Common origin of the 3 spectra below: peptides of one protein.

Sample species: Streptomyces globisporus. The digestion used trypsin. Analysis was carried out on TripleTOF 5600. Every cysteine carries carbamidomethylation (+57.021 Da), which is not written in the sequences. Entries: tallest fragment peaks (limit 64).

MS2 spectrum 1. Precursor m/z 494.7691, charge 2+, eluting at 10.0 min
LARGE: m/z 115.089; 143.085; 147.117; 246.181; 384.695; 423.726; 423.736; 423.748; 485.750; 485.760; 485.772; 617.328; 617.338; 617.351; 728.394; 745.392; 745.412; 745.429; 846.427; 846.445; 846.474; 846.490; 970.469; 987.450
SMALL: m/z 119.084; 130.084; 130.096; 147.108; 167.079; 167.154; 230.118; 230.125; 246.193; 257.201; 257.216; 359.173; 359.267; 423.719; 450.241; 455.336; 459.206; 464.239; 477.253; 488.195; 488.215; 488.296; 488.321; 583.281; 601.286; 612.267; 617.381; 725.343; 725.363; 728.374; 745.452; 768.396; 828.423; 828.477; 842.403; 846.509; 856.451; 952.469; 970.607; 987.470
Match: AATQEEIVK (very strong, 99%)
Fragment matches: 246.181 -> y2, 359.267 -> y3, 617.351 -> y5, 745.412 -> y6, 846.445 -> y7, 423.736 -> y7(2+), 130.084 -> y1-NH3, 728.374 -> y6-NH3, 450.241 -> y8-H2O(2+), 612.267 -> b6-H2O, 725.343 -> b7-H2O, 485.760 -> prec-H2O(2+)

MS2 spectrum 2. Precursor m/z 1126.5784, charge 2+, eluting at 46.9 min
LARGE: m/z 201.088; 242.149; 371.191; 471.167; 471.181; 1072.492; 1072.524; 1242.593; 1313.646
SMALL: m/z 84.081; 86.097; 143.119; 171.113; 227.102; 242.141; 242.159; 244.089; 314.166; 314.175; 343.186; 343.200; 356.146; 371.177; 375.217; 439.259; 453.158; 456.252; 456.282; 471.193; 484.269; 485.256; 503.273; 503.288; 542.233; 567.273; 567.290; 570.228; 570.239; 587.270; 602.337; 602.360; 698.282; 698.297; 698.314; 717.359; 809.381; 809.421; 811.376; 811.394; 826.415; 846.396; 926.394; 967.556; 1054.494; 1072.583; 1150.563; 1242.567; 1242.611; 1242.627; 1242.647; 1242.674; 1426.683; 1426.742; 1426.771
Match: GLAEIVNEIAGIPEEDVQLDK (very strong, 99%)
Fragment matches: 375.217 -> y3, 503.288 -> y4, 602.360 -> y5, 1072.524 -> y9, 1242.627 -> y11, 1313.646 -> y12, 1426.742 -> y13, 171.113 -> b2, 242.149 -> b3, 371.191 -> b4, 484.269 -> b5, 826.415 -> b8, 1054.494 -> y9-H2O, 143.119 -> a2, 456.282 -> a5, 356.146 -> internal PEE, 570.239 -> internal PEEDV, 698.297 -> internal PEEDVQ, 84.081 -> immonium K-NH3, 86.097 -> immonium L/I

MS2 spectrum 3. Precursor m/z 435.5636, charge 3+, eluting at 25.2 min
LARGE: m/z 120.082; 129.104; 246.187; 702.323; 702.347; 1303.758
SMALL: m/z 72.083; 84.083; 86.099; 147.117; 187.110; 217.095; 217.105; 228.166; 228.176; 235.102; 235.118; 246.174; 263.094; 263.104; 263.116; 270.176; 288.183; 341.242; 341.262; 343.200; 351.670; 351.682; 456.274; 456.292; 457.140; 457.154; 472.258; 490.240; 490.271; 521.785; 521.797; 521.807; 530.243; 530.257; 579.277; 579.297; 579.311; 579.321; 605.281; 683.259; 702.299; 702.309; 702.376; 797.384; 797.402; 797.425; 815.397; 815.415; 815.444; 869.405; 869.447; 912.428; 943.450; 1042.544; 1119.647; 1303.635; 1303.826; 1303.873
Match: FDVKIPDEDVK (very strong, 99%)
Fragment matches: 246.187 -> y2, 605.281 -> y5, 702.323 -> y6, 351.670 -> y6(2+), 815.415 -> y7, 472.258 -> y8(2+), 521.797 -> y9(2+), 579.311 -> y10(2+), 263.104 -> b2, 490.271 -> b4, 815.444 -> b7, 530.257 -> b9(2+), 129.104 -> y1-H2O, 343.200 -> y3-H2O, 797.402 -> y7-H2O, 797.425 -> b7-H2O, 72.083 -> immonium V, 86.099 -> immonium L/I, 120.082 -> immonium F

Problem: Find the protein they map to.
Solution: Acyl carrier protein (acpP, A0A2U8NSV4).

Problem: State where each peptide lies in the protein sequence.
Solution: AATQEEIVK (2-10), GLAEIVNEIAGIPEEDVQLDK (11-31), FDVKIPDEDVK (55-65).

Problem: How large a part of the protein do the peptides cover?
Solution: Out of 82 residues, 41; that is 50%.